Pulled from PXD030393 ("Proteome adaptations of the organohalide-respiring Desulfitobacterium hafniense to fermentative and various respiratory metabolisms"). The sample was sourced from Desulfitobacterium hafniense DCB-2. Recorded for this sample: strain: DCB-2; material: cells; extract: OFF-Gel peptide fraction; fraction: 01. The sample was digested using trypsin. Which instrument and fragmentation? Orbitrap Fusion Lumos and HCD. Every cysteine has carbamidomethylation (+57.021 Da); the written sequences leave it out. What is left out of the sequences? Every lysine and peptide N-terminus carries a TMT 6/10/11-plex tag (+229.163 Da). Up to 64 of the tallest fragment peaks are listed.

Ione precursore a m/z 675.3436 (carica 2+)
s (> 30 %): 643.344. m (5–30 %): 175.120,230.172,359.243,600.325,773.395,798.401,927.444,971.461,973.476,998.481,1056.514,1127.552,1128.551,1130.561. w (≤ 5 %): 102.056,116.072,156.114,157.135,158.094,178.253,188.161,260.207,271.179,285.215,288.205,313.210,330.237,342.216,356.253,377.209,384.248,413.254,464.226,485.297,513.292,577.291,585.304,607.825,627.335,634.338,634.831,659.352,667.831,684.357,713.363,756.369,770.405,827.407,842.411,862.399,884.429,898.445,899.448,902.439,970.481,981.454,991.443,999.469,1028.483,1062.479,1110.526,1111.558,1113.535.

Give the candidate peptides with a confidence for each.
M(ox)AENGNEALR
Match confidence: 0.99
Could also be: n/a

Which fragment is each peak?
m/z 643.34: precursor-CH4SO 2+
m/z 175.12: y1
m/z 973.48: y9
m/z 230.17: cleaved tag
m/z 927.44: b7-CH4SO
m/z 998.48: b8-CH4SO
m/z 359.24: y3
m/z 773.40: y7
m/z 798.40: b6-CH4SO
m/z 513.29: b3-CH4SO
m/z 902.44: y8
m/z 684.36: b5-CH4SO
m/z 271.18: y2-NH3
m/z 627.34: b4-CH4SO
m/z 384.25: b2-CH4SO
m/z 158.09: y1-NH3
m/z 659.35: y6
m/z 756.37: y7-NH3
m/z 342.22: y3-NH3
m/z 288.21: y2
m/z 991.44: b7
m/z 1062.48: b8
m/z 862.40: b6
m/z 102.06: imm. E
m/z 377.21: b1
m/z 585.30: y5-NH3
m/z 577.29: b3
m/z 884.43: y8-H2O

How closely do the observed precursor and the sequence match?
The mass error is +8.8 ppm, as the calculated m/z is 675.3377.

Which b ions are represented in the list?
b1, b3, b6, b7 and b8.

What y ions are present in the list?
y1, y2, y3, y6, y7, y8 and y9.

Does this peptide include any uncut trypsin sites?
No site was missed.